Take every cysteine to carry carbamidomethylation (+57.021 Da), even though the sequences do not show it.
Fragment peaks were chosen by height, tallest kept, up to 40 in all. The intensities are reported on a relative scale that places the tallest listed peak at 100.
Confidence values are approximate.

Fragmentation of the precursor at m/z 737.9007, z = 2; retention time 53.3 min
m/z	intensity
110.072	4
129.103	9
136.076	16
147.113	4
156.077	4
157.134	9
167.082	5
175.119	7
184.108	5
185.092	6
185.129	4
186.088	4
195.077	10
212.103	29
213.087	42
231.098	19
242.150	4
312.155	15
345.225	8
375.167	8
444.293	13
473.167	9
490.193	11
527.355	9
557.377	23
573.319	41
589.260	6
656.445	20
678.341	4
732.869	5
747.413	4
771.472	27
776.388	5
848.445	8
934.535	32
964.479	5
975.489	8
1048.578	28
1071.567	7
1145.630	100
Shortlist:
- ETVPNYDVIVVAR (prob. 0.99)
Theoretical neutral mass: 1473.7827 Da
Error: +2.8 ppm
Matched intensity: 78%
Bonds covered: 10 of 12
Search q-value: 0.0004
Residues whose order the peaks leave open: E1-T2, V11-A12
Ions assigned:
ion	m/z
Y immonium	136.076
y1	175.119
internal PN-28	184.108
internal PN	212.103
b2-18	213.087
b2	231.098
b3-18	312.155
y3	345.225
internal PNY	375.167
y4	444.293
internal PNYD	490.193
y5	557.377
y10^2	573.319
internal PNYDV	589.260
y6	656.445
y7	771.472
y8	934.535
y9	1048.578
y10	1145.630

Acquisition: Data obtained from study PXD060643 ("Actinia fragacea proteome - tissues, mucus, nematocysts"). Sample species: Actinia fragacea. Experimental condition: extract: SDT buffer protein extract, trypsin digest. The proteins had been digested by trypsin. The mass spectrometer used was Q Exactive HF, with HCD as the fragmentation method.